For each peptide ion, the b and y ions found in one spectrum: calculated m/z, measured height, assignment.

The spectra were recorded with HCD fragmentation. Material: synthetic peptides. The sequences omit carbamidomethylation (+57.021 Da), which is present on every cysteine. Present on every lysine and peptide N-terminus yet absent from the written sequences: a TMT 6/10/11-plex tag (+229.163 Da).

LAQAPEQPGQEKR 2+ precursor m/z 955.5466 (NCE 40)
1567.839/16 = y12
1496.802/7 = y11
1368.743/20 = y10
1297.706/57 = y9
1200.653/4 = y8
1071.611/16 = y7
967.541/11 = b7
943.552/32 = y6
846.500/5 = y5
839.482/11 = b6
789.478/3 = y4
684.875/3 = y10++
661.419/4 = y3
649.357/9 = y9++
613.387/44 = b4
542.350/100 = b3
532.377/33 = y2
472.280/4 = y6++
414.291/63 = b2
343.254/67 = b1
175.119/59 = y1

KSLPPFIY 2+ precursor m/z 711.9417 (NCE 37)
1128.718/19 = b6
884.597/3 = b4
787.544/67 = b3
674.460/39 = b2
636.339/39 = y5
621.405/15 = b7++
587.428/14 = b1
564.863/100 = b6++
539.286/4 = y4
491.328/10 = b5++
442.802/73 = b4++
442.234/1 = y3
295.165/6 = y2
182.081/4 = y1

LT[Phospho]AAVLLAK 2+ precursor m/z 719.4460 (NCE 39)
1062.616/2 = b8
991.579/5 = b7
914.624/70 = y7
878.495/11 = b6
843.586/42 = y6
772.549/47 = y5
765.411/19 = b5
673.481/88 = y4
666.343/26 = b4
595.305/11 = b3
560.397/78 = y3
524.268/15 = b2
447.313/100 = y2
376.276/92 = y1
343.254/88 = b1

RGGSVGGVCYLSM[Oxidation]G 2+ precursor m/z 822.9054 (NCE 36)
1422.736/5 = b12
1335.704/6 = b11
1222.620/13 = b10
1059.557/12 = b9
899.526/13 = b8
800.458/8 = b7
743.436/3 = b6
711.872/27 = b12++
686.415/3 = b5
668.356/36 = b11++
611.814/64 = b10++
587.346/3 = b4
586.254/1 = y5
530.282/100 = b9++
450.267/13 = b8++
423.191/3 = y4
400.732/5 = b7++
386.271/5 = b1
310.107/21 = y3
223.075/19 = y2

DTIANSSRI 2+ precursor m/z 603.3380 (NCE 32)
918.473/11 = b7
861.479/40 = y8
831.441/18 = b6
760.431/13 = y7
744.409/31 = b5
647.347/19 = y6
630.366/39 = b4
576.310/6 = y5
559.329/37 = b3
537.791/100 = b8++
462.267/5 = y4
446.245/19 = b2
375.235/4 = y3
345.197/50 = b1
132.102/4 = y1

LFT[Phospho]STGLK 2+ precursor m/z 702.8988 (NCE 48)
734.461/10 = y5
647.429/9 = y4
546.381/21 = y3
490.323/21 = b2
489.360/11 = y2
376.276/64 = y1
343.254/100 = b1

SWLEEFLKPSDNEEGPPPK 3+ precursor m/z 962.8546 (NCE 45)
1395.695/4 = y11
1134.603/27 = b7
1096.584/5 = y8
1021.519/52 = b6
1017.533/4 = b13++
953.012/5 = b12++
895.990/6 = b11++
874.451/100 = b5
853.498/5 = y6
746.434/35 = b8++
745.408/78 = b4
724.456/31 = y5
667.434/43 = y4
616.366/51 = b3
570.381/85 = y3
503.282/69 = b2
473.328/79 = y2
376.276/80 = y1
334.221/2 = y4++
317.202/98 = b1
285.694/9 = y3++